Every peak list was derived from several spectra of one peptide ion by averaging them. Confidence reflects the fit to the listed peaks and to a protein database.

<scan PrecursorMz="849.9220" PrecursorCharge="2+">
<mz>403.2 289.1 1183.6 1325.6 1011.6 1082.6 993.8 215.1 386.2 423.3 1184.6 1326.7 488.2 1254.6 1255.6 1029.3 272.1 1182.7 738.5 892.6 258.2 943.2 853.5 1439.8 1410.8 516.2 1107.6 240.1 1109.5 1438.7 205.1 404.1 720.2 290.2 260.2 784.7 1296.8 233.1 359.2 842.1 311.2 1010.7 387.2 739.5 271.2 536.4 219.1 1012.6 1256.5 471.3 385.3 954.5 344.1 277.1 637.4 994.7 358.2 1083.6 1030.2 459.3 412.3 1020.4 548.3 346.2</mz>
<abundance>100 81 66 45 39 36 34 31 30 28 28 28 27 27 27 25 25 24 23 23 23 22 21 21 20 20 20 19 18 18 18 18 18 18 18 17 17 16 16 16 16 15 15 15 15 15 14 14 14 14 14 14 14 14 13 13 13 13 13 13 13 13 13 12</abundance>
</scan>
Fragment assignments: 260.2 y2; 423.3 y3; 536.4 y4; 637.4 y5; 738.5 y6; 853.5 y7; 954.5 y8; 1011.6 y9; 1082.6 y10; 1183.6 y11; 1296.8 y12; 1410.8 y13; 289.1 b2; 403.2 b3; 516.2 b4; 1439.8 b13; 272.1 b2-NH3; 386.2 b3-NH3; 488.2 a4; 404.1 b3+i; 1012.6 y9+i; 1083.6 y10+i; 1184.6 y11+i
Leading candidate: C[Carbamidomethyl]QNITAGTN[Deamidated]TTLYLK
Certainty: 99%
Mods: carbamidomethylation on C1 and deamidation on N9
Theoretical neutral mass: 1697.8294 Da
Share of listed intensity explained: 47%
Backbone bonds with an ion: 12 of 14
Source protein: Tryptophan synthase beta chain (trpB, P0A879)

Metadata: The sample was sourced from Escherichia coli. Precursors were fragmented using HCD. MS2 resolution: low (0.5 m/z tolerance).